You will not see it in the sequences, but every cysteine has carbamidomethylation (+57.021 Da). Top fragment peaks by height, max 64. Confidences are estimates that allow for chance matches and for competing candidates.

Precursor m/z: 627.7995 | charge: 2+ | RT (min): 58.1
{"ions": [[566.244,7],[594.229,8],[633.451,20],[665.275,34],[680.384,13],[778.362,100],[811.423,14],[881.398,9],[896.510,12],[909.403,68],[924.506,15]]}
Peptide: RGS[Phospho]NVALMLDV
P(correct): 99%
Could also be: -
Calculated mass: 1253.5839 Da
Error: +0.4 ppm
Share of listed intensity explained: 86%
Backbone bonds with an ion: 4 of 10
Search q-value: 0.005
Source protein: Tyrosine-protein phosphatase non-receptor type 7 (PTPN7, P35236)
Position in protein: 42-52
Order taken from the database: R1-V5, L9-V11
Fragment matches:
566.244: a(5)
594.229: b(5)
665.275: b(6)
680.384: b(7)-H3PO4
778.362: b(7)
811.423: b(8)-H3PO4
909.403: b(8)
924.506: b(9)-H3PO4

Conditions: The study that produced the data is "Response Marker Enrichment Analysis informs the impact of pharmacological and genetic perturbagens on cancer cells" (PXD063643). Sampled organism(s): Homo sapiens. This study builds and validates an enrichment method, Response Marker Enrichment Analysis, for inferring the effects of drugs on cancer cells from proteomics data. In this phosphoproteomics set, three acute myeloid leukaemia cell lines (P31/FUJ, MV4-11, HL-60) were treated with cytarabine for 2, 6 or 24 hours or left as controls, in triplicate, to build compound activity marker signatures. The digestion used trypsin. Tandem mass spectra were obtained on Q Exactive.